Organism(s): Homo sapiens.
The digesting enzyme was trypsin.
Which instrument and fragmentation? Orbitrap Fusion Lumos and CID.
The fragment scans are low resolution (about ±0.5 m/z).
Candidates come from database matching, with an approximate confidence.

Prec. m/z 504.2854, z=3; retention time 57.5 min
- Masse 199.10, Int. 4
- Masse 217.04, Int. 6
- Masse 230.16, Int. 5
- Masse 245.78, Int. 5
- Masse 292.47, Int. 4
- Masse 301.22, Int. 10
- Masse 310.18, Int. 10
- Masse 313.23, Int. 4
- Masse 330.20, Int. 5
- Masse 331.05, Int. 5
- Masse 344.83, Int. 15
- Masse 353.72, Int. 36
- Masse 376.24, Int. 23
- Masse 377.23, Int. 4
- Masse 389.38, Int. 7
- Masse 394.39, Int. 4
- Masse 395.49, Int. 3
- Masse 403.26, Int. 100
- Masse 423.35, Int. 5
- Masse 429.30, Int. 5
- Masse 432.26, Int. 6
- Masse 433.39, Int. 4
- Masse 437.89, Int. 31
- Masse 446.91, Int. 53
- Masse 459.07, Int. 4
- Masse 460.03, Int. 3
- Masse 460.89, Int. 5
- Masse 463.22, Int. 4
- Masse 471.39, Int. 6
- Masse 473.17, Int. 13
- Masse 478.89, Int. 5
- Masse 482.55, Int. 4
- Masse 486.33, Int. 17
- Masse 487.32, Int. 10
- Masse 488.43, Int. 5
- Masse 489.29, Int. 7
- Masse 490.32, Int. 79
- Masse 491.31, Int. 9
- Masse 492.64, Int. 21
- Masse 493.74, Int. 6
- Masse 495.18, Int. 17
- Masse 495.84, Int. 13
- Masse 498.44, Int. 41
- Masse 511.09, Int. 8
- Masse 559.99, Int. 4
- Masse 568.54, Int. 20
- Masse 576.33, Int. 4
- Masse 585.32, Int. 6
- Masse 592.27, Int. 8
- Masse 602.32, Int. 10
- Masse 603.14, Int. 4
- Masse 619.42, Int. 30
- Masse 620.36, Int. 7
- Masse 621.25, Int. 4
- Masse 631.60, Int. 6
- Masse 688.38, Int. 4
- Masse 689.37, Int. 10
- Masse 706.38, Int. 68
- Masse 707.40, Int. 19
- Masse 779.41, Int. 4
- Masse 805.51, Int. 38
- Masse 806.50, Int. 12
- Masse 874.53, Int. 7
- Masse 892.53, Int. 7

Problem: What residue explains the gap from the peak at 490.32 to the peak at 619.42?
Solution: The distance between the peaks is 129.10, which fits the residue mass of glutamate (E), 129.04.

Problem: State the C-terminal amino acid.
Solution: Residue: lysine (K).

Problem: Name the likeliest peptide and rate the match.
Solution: HLEVLNVSENK(+229.16)
Confidence in the match: very high, 99%
Lower-ranked matches: none close

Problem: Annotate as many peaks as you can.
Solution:
  310.18 y3²⁺
  353.72 b6²⁺
  376.24 y1
  377.23 y1 13C
  403.26 y5²⁺ or b7²⁺
  437.89 b8-H2O²⁺
  446.91 b8²⁺
  490.32 y2
  491.31 y2 13C
  498.44 p-H2O³⁺
  568.54 b10²⁺
  592.27 b5
  602.32 y3-NH3
  603.14 y3-NH3 13C
  619.42 y3
  620.36 y3 13C
  689.37 y4-NH3 or b6-NH3
  706.38 y4 or b6
  805.51 y5 or b7
  874.53 b8-H2O
  892.53 b8

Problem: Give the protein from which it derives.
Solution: Tubulin-specific chaperone E (TBCE, Q15813), residues 180 to 190.

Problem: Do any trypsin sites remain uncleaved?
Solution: Missed sites: 0.

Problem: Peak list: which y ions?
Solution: y1, y2 and y3.

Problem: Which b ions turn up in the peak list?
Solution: b5, b6, b8 and b10.